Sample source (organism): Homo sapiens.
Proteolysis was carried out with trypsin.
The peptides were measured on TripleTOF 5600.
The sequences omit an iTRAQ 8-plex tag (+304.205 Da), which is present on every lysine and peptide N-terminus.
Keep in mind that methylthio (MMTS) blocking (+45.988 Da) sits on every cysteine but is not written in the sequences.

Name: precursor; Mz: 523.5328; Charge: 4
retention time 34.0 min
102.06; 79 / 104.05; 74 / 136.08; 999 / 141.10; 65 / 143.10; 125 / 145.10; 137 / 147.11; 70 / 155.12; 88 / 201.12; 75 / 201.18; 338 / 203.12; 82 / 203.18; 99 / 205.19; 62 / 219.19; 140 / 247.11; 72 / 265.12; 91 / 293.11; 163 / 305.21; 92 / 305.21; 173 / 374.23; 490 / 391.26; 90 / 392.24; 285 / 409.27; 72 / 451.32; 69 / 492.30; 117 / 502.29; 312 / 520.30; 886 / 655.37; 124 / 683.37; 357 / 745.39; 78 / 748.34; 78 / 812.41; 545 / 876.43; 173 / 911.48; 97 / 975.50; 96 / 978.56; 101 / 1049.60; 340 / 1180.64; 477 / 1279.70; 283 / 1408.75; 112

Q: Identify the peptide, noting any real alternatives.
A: SQYEVMAEQNRK
Assignment confidence: near certain, 99%

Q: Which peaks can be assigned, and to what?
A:
451.32 y1
978.56 y5
1049.60 y6
1180.64 y7
1279.70 y8
1408.75 y9
392.24 b1
520.30 b2
683.37 b3
812.41 b4
911.48 b5
502.29 b2-H2O
655.37 a3
265.12 YE-CO internal
293.11 YE internal
102.06 imm(E)
104.05 imm(M)
136.08 imm(Y)
305.21 tag ion

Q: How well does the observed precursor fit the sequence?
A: Using the theoretical m/z of 523.5333, one obtains an error of -0.9 ppm.

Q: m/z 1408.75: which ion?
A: At m/z 1408.75: y9, corresponding to the last 9 residues (EVMAEQNRK), charge 1+.

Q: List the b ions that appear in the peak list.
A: b1, b2, b3, b4 and b5.

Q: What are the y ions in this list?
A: y1, y5, y6, y7, y8 and y9.